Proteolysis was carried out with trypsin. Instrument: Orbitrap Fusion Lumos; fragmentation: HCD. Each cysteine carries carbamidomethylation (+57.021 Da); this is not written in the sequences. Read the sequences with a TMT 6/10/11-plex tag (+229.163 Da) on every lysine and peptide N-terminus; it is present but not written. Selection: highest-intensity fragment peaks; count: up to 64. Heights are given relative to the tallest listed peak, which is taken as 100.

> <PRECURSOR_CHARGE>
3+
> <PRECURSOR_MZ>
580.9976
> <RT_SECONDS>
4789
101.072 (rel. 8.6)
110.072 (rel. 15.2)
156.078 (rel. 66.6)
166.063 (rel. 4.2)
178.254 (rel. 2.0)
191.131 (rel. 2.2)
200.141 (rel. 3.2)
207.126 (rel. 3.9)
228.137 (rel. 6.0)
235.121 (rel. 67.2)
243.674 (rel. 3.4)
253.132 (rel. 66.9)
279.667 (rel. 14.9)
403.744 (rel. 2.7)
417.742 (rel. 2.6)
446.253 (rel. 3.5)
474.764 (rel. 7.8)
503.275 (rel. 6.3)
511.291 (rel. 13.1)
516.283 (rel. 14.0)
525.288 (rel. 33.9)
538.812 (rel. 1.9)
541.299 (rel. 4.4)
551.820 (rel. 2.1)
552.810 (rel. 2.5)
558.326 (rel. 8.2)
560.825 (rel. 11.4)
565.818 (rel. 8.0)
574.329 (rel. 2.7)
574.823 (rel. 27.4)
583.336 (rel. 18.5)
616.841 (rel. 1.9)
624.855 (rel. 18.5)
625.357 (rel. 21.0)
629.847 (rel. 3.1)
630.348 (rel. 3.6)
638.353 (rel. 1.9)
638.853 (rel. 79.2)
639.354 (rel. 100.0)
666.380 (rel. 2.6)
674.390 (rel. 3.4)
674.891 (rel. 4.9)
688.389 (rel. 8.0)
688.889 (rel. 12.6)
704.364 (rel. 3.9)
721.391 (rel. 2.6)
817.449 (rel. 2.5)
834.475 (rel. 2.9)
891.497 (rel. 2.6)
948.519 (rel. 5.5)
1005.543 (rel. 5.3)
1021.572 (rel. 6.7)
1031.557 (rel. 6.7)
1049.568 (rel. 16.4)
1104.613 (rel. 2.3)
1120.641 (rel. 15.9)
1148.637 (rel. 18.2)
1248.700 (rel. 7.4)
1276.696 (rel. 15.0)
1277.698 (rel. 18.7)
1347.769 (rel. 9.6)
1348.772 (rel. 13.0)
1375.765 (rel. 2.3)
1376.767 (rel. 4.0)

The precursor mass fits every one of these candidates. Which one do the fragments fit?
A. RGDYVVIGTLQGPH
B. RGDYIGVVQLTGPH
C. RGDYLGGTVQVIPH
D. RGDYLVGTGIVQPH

(C)
Matches among the b and y ions: 5 for A, 9 for B, 19 for C and 9 for D.

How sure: 99%
Ion assignments: immonium Q 101.072, immonium H 110.072, y1 156.078, internal-VQ-CO 200.141, internal-VQ 228.137, y2-H2O 235.121, y2 253.132, b3²⁺ 279.667, b5²⁺ 417.742, b6²⁺ 446.253, b7²⁺ 474.764, b8-H2O²⁺ 516.283, b8²⁺ 525.288, b3-NH3 541.299, b3 558.326, b9-H2O²⁺ 565.818, b9²⁺ 574.823, b10-H2O²⁺ 629.847, b10-H2O²⁺ M+1 630.348, b10²⁺ 638.853, b10²⁺ M+1 639.354, b11²⁺ 688.389, b11²⁺ M+1 688.889, b4-NH3 704.364, b4 721.391, b5-NH3 817.449, b5 834.475, b6 891.497, b7 948.519, a8 1021.572, b8-H2O 1031.557, b8 1049.568, a9 1120.641, b9 1148.637, a10 1248.700, b10 1276.696, b10 M+1 1277.698, a11 1347.769, a11 M+1 1348.772, b11 1375.765